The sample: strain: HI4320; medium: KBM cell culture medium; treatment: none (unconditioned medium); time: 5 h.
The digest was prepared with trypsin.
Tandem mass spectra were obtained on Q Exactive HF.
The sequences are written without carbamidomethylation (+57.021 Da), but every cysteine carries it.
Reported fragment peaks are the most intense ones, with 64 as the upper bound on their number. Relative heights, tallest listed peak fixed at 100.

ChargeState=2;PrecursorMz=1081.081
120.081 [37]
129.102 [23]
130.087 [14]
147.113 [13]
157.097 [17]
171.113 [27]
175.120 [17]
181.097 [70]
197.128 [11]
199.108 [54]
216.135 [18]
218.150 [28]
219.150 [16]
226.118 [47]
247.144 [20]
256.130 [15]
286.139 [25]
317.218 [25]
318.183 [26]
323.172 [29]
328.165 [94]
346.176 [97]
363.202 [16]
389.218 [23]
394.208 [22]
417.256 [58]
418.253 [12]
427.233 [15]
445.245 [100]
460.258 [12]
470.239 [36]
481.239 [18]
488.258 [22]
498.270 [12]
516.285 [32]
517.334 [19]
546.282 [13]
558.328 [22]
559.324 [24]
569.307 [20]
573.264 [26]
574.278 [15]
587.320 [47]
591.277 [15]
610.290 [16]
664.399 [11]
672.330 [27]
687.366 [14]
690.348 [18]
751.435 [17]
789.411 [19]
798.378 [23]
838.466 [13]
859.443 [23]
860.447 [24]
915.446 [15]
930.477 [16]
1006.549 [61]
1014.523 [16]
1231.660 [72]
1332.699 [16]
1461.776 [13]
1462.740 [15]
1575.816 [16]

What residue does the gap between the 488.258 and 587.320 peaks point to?
For a gap of 99.062, the match is valine (V), with residue mass 99.068.

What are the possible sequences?
AAPTFVIETPQPASSFTVVAK (near certain, 99%)

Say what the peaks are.
445.245 = int PTFV; 346.176 = int PTF; 328.165 = int PTF-H2O; 1231.660 = y12; 1006.549 = y10; 587.320 = b6; 120.081 = imm(F); 470.239 = b5-H2O; 323.172 = b4-H2O; 218.150 = y2; 317.218 = y3; 559.324 = a6; 129.102 = y1-H2O; 558.328 = int PTFVI; 394.208 = int PQPA; 488.258 = b5; 569.307 = b6-H2O; 517.334 = y5; 481.239 = int PQPAS; 751.435 = y7; 930.477 = b9; 1332.699 = y13; 256.130 = int PAS; 591.277 = int PASSFT; 130.087 = y1-NH3; 687.366 = int PTFVIE; 838.466 = y8; 147.113 = y1; 1461.776 = y14; 460.258 = a5; 664.399 = y6

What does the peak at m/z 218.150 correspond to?
The annotation at m/z 218.150 is y2, which stands for the last 2 residues (AK), charge 1+.

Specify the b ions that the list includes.
b5, b6 and b9.

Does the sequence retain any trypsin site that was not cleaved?
None.